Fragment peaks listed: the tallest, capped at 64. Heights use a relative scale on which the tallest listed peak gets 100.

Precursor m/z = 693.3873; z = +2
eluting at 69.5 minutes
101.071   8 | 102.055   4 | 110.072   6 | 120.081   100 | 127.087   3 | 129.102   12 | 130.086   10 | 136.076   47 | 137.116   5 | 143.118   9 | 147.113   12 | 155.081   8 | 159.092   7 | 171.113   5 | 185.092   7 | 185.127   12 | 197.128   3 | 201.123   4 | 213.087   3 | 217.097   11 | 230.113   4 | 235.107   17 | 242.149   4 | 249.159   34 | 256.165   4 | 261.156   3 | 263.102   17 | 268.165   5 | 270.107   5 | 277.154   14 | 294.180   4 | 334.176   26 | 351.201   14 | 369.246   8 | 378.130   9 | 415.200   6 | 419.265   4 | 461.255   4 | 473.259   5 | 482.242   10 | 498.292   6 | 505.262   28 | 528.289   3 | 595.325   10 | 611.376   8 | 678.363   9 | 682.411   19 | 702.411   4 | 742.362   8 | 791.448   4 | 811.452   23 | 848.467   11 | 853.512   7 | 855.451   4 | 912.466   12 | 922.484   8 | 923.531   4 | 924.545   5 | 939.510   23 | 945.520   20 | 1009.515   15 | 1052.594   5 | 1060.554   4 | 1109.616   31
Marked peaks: y1 185.127; y2 256.165; y3 369.246; y4 498.292; y5 611.376; y6 682.411; y7 811.452; y8 939.510; y9 1052.594; y10 1109.616; b2 277.154; b3 334.176; y8-NH3 922.484; y8-H2O++ 461.255; a2 249.159; Q immonium 101.071; E immonium 102.055; Y immonium 136.076
Best candidate: LYGLQEALEIAR(+10)
Confidence in the match: 99%
Not ruled out: none in contention
Elemental formula: C56[13C]6H102N12[15N]4O19; Error: +0.8 ppm; Intensity explained: 38%; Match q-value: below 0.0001; Precursor neutral mass: 1384.760 Da; Order not shown by the fragments: L1-Y2

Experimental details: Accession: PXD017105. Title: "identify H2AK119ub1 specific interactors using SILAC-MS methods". The biological material was derived from Homo sapiens. Sample conditions: strain: HEK293T; material: nuclear extract pull-down; extract: mononucleosome pull-down, in-gel digest; bait: H2AK119ub1 mononucleosome and unmodified H2A mononucleosome mixed. Digestion: trypsin. Data were collected with HCD fragmentation on Q Exactive.